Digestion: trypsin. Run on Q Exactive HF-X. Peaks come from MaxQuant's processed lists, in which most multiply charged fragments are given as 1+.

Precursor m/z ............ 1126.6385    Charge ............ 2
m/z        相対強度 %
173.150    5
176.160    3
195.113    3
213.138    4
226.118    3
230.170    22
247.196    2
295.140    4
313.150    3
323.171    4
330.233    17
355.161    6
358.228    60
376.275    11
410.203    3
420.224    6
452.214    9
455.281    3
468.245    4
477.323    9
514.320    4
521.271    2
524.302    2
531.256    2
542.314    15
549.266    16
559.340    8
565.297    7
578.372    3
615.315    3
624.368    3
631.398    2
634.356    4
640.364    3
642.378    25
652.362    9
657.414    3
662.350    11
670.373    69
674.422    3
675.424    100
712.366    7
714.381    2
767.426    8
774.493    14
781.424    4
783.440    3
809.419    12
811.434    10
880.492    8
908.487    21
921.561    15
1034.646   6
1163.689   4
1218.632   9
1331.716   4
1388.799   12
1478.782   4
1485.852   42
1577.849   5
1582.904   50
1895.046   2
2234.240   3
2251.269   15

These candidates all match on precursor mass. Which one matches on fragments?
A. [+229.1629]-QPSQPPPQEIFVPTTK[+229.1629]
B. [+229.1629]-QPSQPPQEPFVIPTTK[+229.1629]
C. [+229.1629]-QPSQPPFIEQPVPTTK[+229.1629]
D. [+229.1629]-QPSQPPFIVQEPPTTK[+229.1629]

Option A. b and y ions that find a matching peak: 21 for A, 16 for B, 16 for C and 14 for D.

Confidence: high
Fragment assignments:
- 376.275: y(1)+
- 477.323: y(2)+
- 578.372: y(3)+
- 675.424: y(4)+
- 774.493: y(5)+
- 921.561: y(6)+
- 1034.646: y(7)+
- 1163.689: y(8)+
- 1388.799: y(10)+
- 1485.852: y(11)+
- 1582.904: y(12)+
- 1895.046: y(15)+
- 358.228: b(1)+
- 455.281: b(2)+
- 542.314: b(3)+
- 670.373: b(4)+
- 767.426: b(5)+
- 1218.632: b(9)+
- 1331.716: b(10)+
- 1478.782: b(11)+
- 1577.849: b(12)+
- 657.414: y(4)-H2O+
- 783.440: y(12)-NH3++
- 524.302: b(3)-H2O+
- 652.362: b(4)-H2O+
- 330.233: a(1)+
- 514.320: a(3)+
- 642.378: a(4)+
- 195.113: int. PP
- 226.118: int. QP
- 295.140: int. PSQ-H2O
- 313.150: int. PSQ
- 323.171: int. QPP
- 355.161: int. PQE
- 410.203: int. PSQP
- 420.224: int. QPPP
- 452.214: int. PPQE
- 468.245: int. PQEI
- 549.266: int. PPPQE
- 565.297: int. PPQEI
- 615.315: int. PQEIF
- 662.350: int. PPPQEI
- 712.366: int. PPQEIF
- 714.381: int. PQEIFV
- 230.170: intact tag